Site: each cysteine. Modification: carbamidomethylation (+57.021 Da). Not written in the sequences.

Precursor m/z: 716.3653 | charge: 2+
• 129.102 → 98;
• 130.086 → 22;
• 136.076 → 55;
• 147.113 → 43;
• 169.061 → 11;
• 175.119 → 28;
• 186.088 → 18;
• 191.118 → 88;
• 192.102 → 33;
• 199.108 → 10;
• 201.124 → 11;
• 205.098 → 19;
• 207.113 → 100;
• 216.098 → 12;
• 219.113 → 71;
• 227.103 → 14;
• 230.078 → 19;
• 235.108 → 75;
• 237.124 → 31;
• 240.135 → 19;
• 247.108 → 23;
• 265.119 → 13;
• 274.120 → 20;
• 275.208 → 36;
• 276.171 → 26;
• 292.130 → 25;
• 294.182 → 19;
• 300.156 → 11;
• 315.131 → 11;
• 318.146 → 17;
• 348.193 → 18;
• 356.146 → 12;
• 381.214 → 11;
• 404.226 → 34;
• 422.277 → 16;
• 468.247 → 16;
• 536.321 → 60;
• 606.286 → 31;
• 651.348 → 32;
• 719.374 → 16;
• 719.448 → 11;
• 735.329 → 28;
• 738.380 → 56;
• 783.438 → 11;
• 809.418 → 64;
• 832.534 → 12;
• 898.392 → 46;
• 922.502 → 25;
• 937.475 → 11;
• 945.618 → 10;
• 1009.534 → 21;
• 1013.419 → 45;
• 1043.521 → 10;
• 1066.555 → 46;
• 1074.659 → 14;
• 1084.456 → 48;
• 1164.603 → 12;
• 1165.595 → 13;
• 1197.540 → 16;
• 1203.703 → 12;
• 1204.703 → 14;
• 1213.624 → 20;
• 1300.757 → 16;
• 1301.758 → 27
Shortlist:
1. FAFGSLASN(+0.98)NFKK [very likely, 95%]
Modified residues: deamidation on N9 | Molecular formula: C67H98N16O19 | Monoisotopic mass: 1430.7194 Da | Mass error: -2.4 ppm | Matched intensity: 41% | Source protein: YokE-like PH domain-containing protein (HMPREF0397_1572, D5RED7) | Precursor neutral mass: 1430.716 Da | Order taken from the database: F1-A2
Annotated peaks:
147.113 y1
275.208 y2
422.277 y3
536.321 y4
651.348 y5
738.380 y6
809.418 y7
922.502 y8
1009.534 y9
1066.555 y10
1213.624 y11
219.113 b2
129.102 y1-H2O
130.086 y1-NH3
191.118 a2
274.120 int FGS-H2O
292.130 int FGS

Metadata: The material is from Fusobacterium nucleatum subsp. nucleatum ATCC 23726. The sample: strain: ATCC 23726; material: cells; genome: NZ_CP028109.1. The protease here was trypsin. Instrument and fragmentation method: Orbitrap Fusion, HCD.